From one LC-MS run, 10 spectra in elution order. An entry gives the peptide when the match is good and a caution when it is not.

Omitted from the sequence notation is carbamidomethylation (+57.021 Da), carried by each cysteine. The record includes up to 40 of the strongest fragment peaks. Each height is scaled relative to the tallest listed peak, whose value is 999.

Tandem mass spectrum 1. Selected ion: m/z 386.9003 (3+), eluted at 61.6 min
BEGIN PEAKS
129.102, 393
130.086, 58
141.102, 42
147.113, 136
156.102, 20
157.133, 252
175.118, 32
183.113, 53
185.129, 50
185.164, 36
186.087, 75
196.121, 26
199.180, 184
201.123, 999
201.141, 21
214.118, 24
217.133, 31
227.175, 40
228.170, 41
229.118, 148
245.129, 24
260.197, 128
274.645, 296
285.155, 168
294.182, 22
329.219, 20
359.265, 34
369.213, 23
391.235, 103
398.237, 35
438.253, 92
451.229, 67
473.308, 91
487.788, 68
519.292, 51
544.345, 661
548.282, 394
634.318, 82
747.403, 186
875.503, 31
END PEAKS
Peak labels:
129.102 y1-H2O
130.086 y1-NH3
147.113 y1
157.133 a2
185.129 b2
196.121 y3 2+
294.182 y2
391.235 y3
438.253 y8 2+
487.788 y9 2+
519.292 y5
634.318 y6
747.403 y7
875.503 y8
Proposed sequence: ALVKLDGAPFK, 99%
Modified residues: none | Formula: C55H91N13O14 | Monoisotopic mass: 1157.6808 Da | Precursor neutral mass: 1157.679 Da

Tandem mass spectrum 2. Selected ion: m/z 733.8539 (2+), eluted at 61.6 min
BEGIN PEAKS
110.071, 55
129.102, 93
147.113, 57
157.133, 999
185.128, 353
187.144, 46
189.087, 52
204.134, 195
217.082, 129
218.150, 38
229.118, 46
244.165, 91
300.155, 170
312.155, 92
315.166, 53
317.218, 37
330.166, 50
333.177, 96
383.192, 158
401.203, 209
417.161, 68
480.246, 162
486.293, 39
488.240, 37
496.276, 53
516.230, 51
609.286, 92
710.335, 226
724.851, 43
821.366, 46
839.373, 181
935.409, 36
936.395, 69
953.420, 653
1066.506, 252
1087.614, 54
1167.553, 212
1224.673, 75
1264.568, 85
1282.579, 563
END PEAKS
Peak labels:
129.102 y1-H2O
147.113 y1
157.133 a2
185.128 b2
189.087 int DT-CO
204.134 y2
217.082 int DT
229.118 int ID
300.155 b3
312.155 int IDT-H2O
315.166 y3-H2O
330.166 int IDT
333.177 y3
383.192 b4-H2O
401.203 b4
480.246 y4
496.276 b5-H2O
609.286 y5
710.335 y6
724.851 parent-H2O 2+
821.366 y7-H2O
839.373 y7
935.409 y8-H2O
936.395 y8-NH3
953.420 y8
1066.506 y9
1167.553 y10
1264.568 y11-H2O
1282.579 y11
Proposed sequence: AIDTLNETEFEGK, 99%
Modified residues: none | Formula: C63H99N15O25 | Monoisotopic mass: 1465.6937 Da | Precursor neutral mass: 1465.693 Da

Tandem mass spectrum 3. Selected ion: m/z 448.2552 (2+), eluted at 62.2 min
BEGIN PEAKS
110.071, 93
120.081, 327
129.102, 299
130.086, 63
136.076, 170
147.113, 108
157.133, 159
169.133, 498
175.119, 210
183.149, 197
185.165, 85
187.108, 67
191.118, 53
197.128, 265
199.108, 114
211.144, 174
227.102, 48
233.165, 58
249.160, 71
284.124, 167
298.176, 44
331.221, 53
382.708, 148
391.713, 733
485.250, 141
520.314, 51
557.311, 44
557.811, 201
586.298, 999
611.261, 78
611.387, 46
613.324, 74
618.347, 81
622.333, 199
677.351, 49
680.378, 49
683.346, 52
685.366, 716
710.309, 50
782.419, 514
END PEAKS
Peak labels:
120.081 F immonium
136.076 Y immonium
169.133 int PV-CO
175.119 y1
183.149 a2
197.128 int PV
211.144 b2
298.176 int PVT
382.708 y6-H2O 2+
391.713 y6 2+
485.250 y3
586.298 y4
685.366 y5
782.419 y6
Proposed sequence: LPVTFYR, 99%
Modified residues: none | Formula: C44H66N10O10 | Monoisotopic mass: 894.4963 Da | Precursor neutral mass: 894.496 Da

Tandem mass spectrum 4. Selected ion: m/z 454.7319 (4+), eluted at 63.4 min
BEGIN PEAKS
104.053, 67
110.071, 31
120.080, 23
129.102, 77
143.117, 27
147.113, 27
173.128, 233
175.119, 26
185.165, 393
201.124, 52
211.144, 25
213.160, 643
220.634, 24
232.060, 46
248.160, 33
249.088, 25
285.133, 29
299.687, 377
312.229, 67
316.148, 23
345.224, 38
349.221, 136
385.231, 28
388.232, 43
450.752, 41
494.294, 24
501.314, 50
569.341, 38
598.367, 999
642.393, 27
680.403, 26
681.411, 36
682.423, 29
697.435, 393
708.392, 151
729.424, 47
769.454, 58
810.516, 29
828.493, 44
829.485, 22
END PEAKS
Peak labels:
104.053 M immonium
110.071 H immonium
129.102 y1-H2O
147.113 y1
248.160 y2
316.148 b6 2+
385.231 y7 2+
450.752 y8 2+
569.341 y5
682.423 y6
769.454 y7
Proposed sequence: AKQGMDDGIMSIAHLTK, 90%
Modified residues: none | Formula: C76H130N22O25S2 | Monoisotopic mass: 1814.9019 Da | Precursor neutral mass: 1814.898 Da
Likely co-fragmented peptide: VIVPLVNR/2 at m/z 455.30, with y1 175.119, b2 213.160, b3 312.229, y3 388.232, y4 501.314, y5 598.367, y6 697.435, y7 810.516

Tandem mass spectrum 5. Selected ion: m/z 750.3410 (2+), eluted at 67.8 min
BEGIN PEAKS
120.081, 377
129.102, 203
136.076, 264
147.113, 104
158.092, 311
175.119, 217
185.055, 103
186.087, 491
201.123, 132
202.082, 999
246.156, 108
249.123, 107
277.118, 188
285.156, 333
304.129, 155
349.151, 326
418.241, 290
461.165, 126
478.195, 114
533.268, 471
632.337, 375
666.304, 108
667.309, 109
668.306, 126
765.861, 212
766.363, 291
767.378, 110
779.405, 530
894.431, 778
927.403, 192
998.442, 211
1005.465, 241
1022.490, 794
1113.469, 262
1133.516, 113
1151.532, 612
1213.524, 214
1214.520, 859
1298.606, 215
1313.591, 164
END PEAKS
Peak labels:
120.081 F immonium
158.092 y1-NH3
175.119 y1
185.055 b2-NH3
202.082 b2
246.156 y2
249.123 int FE-CO
277.118 int FE
349.151 b3
418.241 y4
461.165 b4-NH3
478.195 b4
533.268 y5
632.337 y6
779.405 y7
894.431 y8
1005.465 y9-NH3
1022.490 y9
1133.516 y10-H2O
1151.532 y10
1298.606 y11
Proposed sequence: SNFEQDFVDTAAR, 99%
Modified residues: none | Formula: C64H94N18O24 | Monoisotopic mass: 1498.6688 Da | Precursor neutral mass: 1498.667 Da

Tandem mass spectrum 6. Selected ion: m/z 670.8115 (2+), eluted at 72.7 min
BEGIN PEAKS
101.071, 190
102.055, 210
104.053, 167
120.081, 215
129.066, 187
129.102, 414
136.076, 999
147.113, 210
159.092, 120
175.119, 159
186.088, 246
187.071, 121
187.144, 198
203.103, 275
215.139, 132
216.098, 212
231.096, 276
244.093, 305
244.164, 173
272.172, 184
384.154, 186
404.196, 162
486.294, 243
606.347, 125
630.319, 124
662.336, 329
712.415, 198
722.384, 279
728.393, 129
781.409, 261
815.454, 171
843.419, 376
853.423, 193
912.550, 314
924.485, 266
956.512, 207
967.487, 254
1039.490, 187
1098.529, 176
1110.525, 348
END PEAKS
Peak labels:
102.055 E immonium
104.053 M immonium
120.081 F immonium
175.119 y1
203.103 a2
231.096 b2
722.384 y6
853.423 y7
1039.490 y9
1110.525 y10
Proposed sequence: TEADAMFASIER, 90%
Modified residues: none | Formula: C56H89N15O21S | Monoisotopic mass: 1339.6078 Da | Precursor neutral mass: 1339.608 Da

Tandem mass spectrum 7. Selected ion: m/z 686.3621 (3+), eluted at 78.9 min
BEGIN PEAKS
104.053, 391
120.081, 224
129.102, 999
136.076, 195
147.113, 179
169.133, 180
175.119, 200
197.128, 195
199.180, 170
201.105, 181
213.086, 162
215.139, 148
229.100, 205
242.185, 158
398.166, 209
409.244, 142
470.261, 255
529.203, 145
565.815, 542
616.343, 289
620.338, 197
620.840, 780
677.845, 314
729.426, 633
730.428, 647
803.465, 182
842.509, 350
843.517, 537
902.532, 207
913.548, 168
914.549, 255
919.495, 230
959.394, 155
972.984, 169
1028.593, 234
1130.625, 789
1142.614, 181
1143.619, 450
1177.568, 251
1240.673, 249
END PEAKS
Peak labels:
129.102 y1-H2O
136.076 Y immonium
147.113 y1
Proposed sequence: IGNGVNIQDGSVLHTLYEK, 60%
Precursor neutral mass: 2056.064 Da
Likely co-fragmented peptide: MPDNAIIQEIAR/2 at m/z 685.86, with y1 175.119, b2 229.100, y5 616.343, y6 729.426, y7 842.509, y8 913.548, y10 1142.614

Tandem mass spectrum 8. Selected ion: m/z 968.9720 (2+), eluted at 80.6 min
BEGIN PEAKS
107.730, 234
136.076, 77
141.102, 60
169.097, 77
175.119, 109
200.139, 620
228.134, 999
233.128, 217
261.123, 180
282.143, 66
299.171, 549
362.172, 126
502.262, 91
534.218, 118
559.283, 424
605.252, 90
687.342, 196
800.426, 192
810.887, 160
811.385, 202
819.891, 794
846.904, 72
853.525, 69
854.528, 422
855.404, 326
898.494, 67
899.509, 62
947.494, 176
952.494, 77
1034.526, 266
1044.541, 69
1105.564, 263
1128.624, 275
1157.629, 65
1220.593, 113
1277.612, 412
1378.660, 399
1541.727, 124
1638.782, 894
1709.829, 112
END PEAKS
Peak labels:
136.076 Y immonium
141.102 int AP-CO
169.097 int AP
175.119 y1
200.139 a2
228.134 b2
233.128 int PY-CO
261.123 int PY
282.143 b3-NH3
299.171 b3
362.172 int PYT
502.262 y4
534.218 int PYTGD
559.283 b5
605.252 int PYTGDA
687.342 y6
800.426 y7
810.887 y15-H2O 2+
811.385 y15-NH3 2+
819.891 y15 2+
846.904 y16-NH3 2+
855.404 y16 2+
947.494 y8
1034.526 y9
1105.564 y10
1220.593 y11
1277.612 y12
1378.660 b13
1541.727 y14
1638.782 y15
Proposed sequence: NIAPYTGDASFLQGPTER, 99%
Modified residues: none | Formula: C85H129N23O29 | Monoisotopic mass: 1935.9327 Da | Precursor neutral mass: 1935.929 Da

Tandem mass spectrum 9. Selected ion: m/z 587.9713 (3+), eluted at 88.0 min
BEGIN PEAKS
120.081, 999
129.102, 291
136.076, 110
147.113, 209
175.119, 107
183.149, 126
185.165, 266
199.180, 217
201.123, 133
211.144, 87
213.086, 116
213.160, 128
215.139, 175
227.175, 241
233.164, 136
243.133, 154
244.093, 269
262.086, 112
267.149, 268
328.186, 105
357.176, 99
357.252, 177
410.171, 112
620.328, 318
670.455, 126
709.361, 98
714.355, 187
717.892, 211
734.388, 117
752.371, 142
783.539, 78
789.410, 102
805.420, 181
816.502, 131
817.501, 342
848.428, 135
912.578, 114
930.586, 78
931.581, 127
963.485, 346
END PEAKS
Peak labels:
120.081 F immonium
129.102 y1-H2O
147.113 y1
267.149 a2
410.171 b3
620.328 y11 2+
734.388 y13 2+
Proposed sequence: FFDLPLTHSMALNQK, 90%
Modified residues: none | Formula: C81H124N20O22S | Monoisotopic mass: 1760.8920 Da | Precursor neutral mass: 1760.892 Da

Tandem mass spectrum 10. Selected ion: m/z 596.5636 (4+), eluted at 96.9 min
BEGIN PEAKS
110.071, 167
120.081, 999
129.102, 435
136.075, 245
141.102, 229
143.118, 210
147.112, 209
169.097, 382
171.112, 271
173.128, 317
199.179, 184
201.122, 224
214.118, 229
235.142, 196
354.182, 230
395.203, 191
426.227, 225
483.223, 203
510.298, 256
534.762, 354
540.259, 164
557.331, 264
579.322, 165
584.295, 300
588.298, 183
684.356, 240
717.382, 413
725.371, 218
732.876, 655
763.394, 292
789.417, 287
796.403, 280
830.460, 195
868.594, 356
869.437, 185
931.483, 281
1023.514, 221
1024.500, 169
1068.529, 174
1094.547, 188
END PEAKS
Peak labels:
110.071 H immonium
120.081 F immonium
354.182 y6-H2O 2+
426.227 y3
534.762 y10 2+
557.331 b5
584.295 y11 2+
684.356 y13 2+
725.371 y6
796.403 y7
1068.529 y10
Proposed sequence: KSLDLPTNFSIVNSAAEAVHNR, 90%
Modified residues: none | Formula: C103H167N31O34 | Monoisotopic mass: 2382.2292 Da | Precursor neutral mass: 2382.225 Da

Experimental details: Digestion was done with trypsin. Instrument used: Orbitrap Exploris 480. Fragmentation used: HCD.